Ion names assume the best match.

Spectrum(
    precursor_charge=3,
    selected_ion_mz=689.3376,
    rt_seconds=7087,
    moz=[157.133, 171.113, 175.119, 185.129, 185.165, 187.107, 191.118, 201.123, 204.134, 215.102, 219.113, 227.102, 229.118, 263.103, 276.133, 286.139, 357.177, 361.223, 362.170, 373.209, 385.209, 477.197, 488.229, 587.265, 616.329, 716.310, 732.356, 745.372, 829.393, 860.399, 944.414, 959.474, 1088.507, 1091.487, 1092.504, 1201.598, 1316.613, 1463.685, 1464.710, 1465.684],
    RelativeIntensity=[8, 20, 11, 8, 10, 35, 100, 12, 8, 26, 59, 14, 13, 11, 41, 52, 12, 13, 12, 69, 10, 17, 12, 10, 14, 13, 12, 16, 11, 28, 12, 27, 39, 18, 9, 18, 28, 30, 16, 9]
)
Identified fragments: 373.209 [y3], 187.107 [y3(2+)], 488.229 [y4], 616.329 [y5], 745.372 [y6], 860.399 [y7], 959.474 [y8], 1088.507 [y9], 1201.598 [y10], 1316.613 [y11], 1463.685 [y12], 732.356 [y12(2+)], 219.113 [b2], 276.133 [b3], 191.118 [a2], 171.113 [internal GI], 201.123 [internal ID-CO], 215.102 [internal DV], 227.102 [internal PE], 229.118 [internal ID], 263.103 [internal FD], 286.139 [internal GID], 357.177 [internal AGID], 362.170 [internal DVF], 385.209 [internal GIDV], 477.197 [internal DVFD]
Peptide candidates:
1. FAGIDVFDIEVDEKDPEK (prob. 99%)
Modified residues: none
Calculated mass: 2064.9892 Da
Precursor mass error: +0.9 ppm
Intensity explained: 82%
Cleavages seen: 12 of 17
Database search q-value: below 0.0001
Taxon: Cupriavidus metallidurans
Observed mass: 2064.991 Da

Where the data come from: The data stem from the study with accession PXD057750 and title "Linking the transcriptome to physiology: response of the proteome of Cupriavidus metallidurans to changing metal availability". Sample source (organism): Cupriavidus metallidurans CH34. The sample: medium: Tris-buffered mineral salt medium with sodium gluconate. Digestion of the proteins employed trypsin. Fragmentation: HCD; instrument: Orbitrap Exploris 480.